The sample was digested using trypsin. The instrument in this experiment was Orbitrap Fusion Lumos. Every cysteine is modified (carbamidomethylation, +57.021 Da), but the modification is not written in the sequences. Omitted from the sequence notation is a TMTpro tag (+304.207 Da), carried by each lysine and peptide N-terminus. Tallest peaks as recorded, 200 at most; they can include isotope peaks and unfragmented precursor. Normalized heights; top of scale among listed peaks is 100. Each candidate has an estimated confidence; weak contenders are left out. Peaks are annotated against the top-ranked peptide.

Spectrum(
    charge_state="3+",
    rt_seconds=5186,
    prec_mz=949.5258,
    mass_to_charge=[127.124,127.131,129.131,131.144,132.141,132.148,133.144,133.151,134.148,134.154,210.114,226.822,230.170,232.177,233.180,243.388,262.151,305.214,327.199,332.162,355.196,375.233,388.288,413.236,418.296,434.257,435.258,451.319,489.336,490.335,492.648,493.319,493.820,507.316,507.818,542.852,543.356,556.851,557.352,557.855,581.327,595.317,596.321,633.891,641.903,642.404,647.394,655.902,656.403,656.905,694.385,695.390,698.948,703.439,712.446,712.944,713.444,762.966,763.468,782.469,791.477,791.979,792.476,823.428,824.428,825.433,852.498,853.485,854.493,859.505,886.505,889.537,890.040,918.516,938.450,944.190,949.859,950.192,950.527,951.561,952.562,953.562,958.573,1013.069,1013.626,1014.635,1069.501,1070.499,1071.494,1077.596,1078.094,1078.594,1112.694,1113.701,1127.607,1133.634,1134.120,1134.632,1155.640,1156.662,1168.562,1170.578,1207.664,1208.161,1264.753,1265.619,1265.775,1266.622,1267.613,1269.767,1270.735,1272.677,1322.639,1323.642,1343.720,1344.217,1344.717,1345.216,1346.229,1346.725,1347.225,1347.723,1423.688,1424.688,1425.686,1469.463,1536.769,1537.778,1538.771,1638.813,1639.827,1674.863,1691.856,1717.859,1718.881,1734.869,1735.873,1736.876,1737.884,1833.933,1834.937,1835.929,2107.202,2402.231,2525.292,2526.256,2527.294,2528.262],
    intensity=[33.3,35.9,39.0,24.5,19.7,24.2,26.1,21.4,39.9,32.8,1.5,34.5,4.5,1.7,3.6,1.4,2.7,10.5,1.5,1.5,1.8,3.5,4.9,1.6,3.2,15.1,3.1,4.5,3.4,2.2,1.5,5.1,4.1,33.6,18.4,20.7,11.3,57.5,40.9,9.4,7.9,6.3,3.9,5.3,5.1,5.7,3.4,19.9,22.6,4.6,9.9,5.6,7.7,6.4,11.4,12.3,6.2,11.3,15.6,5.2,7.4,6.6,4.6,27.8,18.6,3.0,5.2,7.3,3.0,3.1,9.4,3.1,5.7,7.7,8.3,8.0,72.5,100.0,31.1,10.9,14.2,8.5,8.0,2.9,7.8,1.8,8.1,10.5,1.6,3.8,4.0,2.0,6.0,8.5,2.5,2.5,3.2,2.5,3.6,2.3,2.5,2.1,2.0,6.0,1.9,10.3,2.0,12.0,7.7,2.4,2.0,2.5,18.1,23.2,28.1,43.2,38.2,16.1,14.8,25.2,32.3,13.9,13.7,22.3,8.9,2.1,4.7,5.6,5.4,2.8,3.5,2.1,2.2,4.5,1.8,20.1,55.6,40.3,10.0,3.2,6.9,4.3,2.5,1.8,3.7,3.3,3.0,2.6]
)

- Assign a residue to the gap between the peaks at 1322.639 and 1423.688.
  Between the peaks lies a gap of 101.049, matching threonine (T), for which the residue mass is 101.048.

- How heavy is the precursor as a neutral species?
  2845.556 Da, where the mass equals 3 times (m/z − 1.00728).

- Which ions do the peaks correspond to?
  * 127.124 = reporter ion
* 127.131 = reporter ion
* 129.131 = reporter ion
* 131.144 = reporter ion
* 132.141 = reporter ion
* 132.148 = reporter ion
* 133.144 = reporter ion
* 133.151 = reporter ion
* 134.148 = reporter ion
* 134.154 = reporter ion
* 262.151 = y2
* 305.214 = intact tag
* 355.196 = internal TGPV
* 375.233 = y3
* 413.236 = internal PTLT
* 434.257 = b1
* 435.258 = b1 13C
* 507.316 = b3^2+
* 507.818 = b3^2+ 13C
* 556.851 = b4^2+
* 557.352 = b4^2+ 13C
* 557.855 = b4^2+ 13C2
* 581.327 = b2
* 595.317 = y5
* 596.321 = y5 13C
* 647.394 = b6-NH3^2+
* 655.902 = b6^2+
* 656.403 = b6^2+ 13C
* 656.905 = b6^2+ 13C2
* 694.385 = y6
* 695.390 = y6 13C
* 703.439 = b7-H2O^2+
* 712.446 = b7^2+
* 712.944 = b7^2+ 13C
* 713.444 = b7^2+ 13C2
* 762.966 = b8^2+
* 763.468 = b8^2+ 13C
* 782.469 = b9-H2O^2+
* 791.477 = b9^2+
* 791.979 = b9^2+ 13C
* 792.476 = b9^2+ 13C2
* 823.428 = y7
* 824.428 = y7 13C
* 825.433 = y7 13C2
* 889.537 = b11^2+
* 890.040 = b11^2+ 13C
* 938.450 = y8
* 1013.626 = b3
* 1014.635 = b3 13C
* 1069.501 = y9
* 1070.499 = y9 13C
* 1071.494 = y9 13C2
* 1112.694 = b4
* 1133.634 = y18^2+
* 1168.562 = y10
* 1265.619 = y11
* 1266.622 = y11 13C
* 1322.639 = y12
* 1323.642 = y12 13C
* 1423.688 = y13
* 1424.688 = y13 13C
* 1425.686 = y13 13C2
* 1536.769 = y14
* 1537.778 = y14 13C
* 1538.771 = y14 13C2
* 1717.859 = y16-NH3
* 1734.869 = y16
* 1833.933 = y17
* 1834.937 = y17 13C
* 1835.929 = y17 13C2

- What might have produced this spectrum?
  EFKVPTLTGPVMDEVGYLSR
ID confidence: 99%

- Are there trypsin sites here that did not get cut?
  1; cleavage was missed after K3.